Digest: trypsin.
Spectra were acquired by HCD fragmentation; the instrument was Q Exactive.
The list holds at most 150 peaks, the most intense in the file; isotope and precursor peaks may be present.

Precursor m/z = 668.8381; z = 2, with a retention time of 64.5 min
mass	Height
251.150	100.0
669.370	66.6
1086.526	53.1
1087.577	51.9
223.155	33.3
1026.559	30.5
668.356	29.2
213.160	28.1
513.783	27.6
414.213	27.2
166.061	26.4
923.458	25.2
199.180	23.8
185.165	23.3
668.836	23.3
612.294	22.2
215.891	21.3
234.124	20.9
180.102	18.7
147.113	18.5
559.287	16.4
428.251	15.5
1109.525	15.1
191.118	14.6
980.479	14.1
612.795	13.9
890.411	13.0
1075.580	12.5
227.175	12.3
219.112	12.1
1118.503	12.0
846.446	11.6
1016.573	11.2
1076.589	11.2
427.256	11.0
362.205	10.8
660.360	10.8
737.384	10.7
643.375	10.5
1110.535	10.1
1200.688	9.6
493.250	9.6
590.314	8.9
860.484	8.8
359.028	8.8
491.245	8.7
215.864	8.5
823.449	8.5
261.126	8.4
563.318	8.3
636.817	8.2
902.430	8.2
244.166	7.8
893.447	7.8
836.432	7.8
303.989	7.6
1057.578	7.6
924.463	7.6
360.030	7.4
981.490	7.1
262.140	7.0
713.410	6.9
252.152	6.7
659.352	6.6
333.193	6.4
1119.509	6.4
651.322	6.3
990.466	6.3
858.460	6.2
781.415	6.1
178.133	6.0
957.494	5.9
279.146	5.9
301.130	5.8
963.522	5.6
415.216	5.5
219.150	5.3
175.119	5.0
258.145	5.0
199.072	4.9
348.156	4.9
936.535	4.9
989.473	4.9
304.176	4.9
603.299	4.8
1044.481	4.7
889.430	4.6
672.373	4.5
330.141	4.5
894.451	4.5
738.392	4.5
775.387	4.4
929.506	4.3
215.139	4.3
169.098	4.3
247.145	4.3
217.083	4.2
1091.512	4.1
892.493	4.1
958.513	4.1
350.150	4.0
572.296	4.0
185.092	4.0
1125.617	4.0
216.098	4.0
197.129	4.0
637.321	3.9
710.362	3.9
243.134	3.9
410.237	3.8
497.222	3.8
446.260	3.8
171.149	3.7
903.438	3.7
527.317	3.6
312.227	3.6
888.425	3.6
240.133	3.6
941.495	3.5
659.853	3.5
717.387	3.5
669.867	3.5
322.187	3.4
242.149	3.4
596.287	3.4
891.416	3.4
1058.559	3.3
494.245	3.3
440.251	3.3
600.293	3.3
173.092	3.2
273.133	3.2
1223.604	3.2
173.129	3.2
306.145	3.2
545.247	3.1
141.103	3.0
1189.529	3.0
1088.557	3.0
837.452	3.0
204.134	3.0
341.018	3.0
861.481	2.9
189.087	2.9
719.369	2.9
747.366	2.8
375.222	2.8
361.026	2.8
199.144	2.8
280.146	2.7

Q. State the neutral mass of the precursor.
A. The value is 1335.662 Da, the product of (m/z − 1.00728) and 2.

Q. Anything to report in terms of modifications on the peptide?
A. No, none.

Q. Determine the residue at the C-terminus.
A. K, that is, lysine.

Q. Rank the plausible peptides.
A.
- LHYWFVESQK 99%

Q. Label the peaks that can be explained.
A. 147.113 y1, 362.205 y3, 491.245 y4, 590.314 y5, 737.384 y6, 923.458 y7, 1086.526 y8, 612.294 y9^2, 251.150 b2, 414.213 b3, 600.293 b4, 747.366 b5, 258.145 y2-NH3, 719.369 y6-H2O, 223.155 a2, 572.296 a4, 668.836 p^2, 497.222 internal-YWF, 596.287 internal-YWFV, 252.152 b2 13C, 415.216 b3 13C, 612.795 y9^2 13C, 738.392 y6 13C, 924.463 y7 13C
Another precursor seems to contribute: HLAGLGLTEAIDK, charge 2, m/z 669.38; its peaks: 262.140 y2, 322.187 b3, 375.222 y3, 446.260 y4, 892.493 b9, 963.522 b10, 1200.688 y12